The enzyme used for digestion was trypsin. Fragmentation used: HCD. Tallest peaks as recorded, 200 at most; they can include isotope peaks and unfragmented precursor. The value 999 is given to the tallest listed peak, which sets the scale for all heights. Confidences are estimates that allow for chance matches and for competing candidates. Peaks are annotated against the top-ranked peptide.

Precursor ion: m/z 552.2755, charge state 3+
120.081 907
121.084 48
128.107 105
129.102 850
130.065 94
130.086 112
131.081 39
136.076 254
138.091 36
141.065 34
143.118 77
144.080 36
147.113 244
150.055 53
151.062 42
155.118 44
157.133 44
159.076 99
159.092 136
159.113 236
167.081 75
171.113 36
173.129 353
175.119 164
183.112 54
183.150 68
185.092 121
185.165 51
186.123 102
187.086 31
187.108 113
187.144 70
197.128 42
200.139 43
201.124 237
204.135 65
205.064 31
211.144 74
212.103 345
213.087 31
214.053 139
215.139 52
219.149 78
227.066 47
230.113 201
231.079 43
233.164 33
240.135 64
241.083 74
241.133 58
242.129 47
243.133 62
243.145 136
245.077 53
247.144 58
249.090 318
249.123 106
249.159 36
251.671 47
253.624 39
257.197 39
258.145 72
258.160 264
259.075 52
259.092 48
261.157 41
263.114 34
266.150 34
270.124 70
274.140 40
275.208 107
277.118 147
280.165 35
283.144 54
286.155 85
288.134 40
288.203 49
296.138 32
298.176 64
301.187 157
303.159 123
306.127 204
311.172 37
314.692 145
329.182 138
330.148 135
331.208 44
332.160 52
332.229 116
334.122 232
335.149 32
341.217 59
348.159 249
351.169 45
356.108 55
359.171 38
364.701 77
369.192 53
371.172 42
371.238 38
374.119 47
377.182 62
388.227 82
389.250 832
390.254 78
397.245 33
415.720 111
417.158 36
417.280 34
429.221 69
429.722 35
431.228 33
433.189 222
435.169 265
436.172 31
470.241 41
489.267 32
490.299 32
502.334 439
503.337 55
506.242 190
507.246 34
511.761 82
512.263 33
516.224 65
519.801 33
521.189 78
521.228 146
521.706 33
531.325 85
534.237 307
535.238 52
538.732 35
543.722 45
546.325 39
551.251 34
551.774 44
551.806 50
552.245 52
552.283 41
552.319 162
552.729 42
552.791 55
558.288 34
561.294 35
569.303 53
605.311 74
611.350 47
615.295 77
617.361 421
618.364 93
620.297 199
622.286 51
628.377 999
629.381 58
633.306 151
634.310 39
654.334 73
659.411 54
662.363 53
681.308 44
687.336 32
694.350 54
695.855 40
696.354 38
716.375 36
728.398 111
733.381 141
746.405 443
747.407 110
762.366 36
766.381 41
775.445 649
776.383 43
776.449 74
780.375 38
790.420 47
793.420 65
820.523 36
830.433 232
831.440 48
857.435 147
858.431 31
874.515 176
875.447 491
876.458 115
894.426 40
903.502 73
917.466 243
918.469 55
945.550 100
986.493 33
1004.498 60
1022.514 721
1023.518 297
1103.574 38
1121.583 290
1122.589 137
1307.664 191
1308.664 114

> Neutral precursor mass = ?
Subtract 1.00728 from the m/z and multiply the result by 3: 1653.805 Da.

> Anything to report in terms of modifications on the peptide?
Yes. What should be reported: oxidation on M3.

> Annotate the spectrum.
y1 +K = 147.113, y2 +K = 275.208, y3 +G = 332.229, y4 +G = 389.250, y5 +I = 502.334, y5^2 = 251.671, y6 +D = 617.361, y7 +E = 746.405, y8 +E = 875.447, y9 +F = 1022.514, y9^2 = 511.761, y10 +V = 1121.583, y10^2 = 561.294, y11 +W = 1307.664, y11^2 = 654.334, b2 +VT = 201.124, b3 +M[+15.9949] = 348.159, b4 +W = 534.237, b5 +V = 633.306, b6 +F = 780.375, y1-H2O = 129.102, y1-NH3 = 130.086, y2-H2O = 257.197, y4-H2O = 371.238, y7-H2O = 728.398, y7-H2O^2 = 364.701, y8-H2O = 857.435, y8-H2O^2 = 429.221, y9-H2O = 1004.498, y10-H2O = 1103.574, b2-H2O = 183.112, b3-H2O = 330.148, b4-CH4SO = 470.241, b4-H2O = 516.224, b5-H2O = 615.295, b6-CH4SO = 716.375, b6-H2O = 762.366, a2 = 173.129, a4 = 506.242, a5 = 605.311, IG-CO internal = 143.118, IG internal = 171.113, GK internal = 186.123, VF-CO internal = 219.149, ED-H2O internal = 227.066, TM[+15.9949]-H2O internal = 231.079, EE-H2O internal = 241.083, GGK internal = 243.145, ED internal = 245.077, VF internal = 247.144, TM[+15.9949] internal = 249.090, FE-CO internal = 249.123, WV-CO internal = 258.160, EE internal = 259.092, FE internal = 277.118, WV internal = 286.155, M[+15.9949]W-CO internal = 306.127, M[+15.9949]W internal = 334.122, EED-H2O internal = 356.108, EED internal = 374.119, TM[+15.9949]W-H2O internal = 417.158, M[+15.9949]WV internal = 433.189, TM[+15.9949]W internal = 435.169, FEED internal = 521.189, imm(F) = 120.081, imm(W) = 159.092, imm(F) isotope = 121.084, y4 isotope = 390.254, y8-H2O^2 isotope = 429.722, TM[+15.9949]W internal isotope = 436.172, y5 isotope = 503.337, a4 isotope = 507.246, y9^2 isotope = 512.263, b4 isotope = 535.238, y6 isotope = 618.364, b5 isotope = 634.310, y7 isotope = 747.407, y8-H2O isotope = 858.431, y8 isotope = 876.458, y9 isotope = 1023.518, y10 isotope = 1122.589, y11 isotope = 1308.664

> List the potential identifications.
VTM[+15.9949]WVFEEDIGGKK
Certainty: confident

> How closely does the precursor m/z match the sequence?
Calculated m/z 552.2764 implies an error of -1.6 ppm.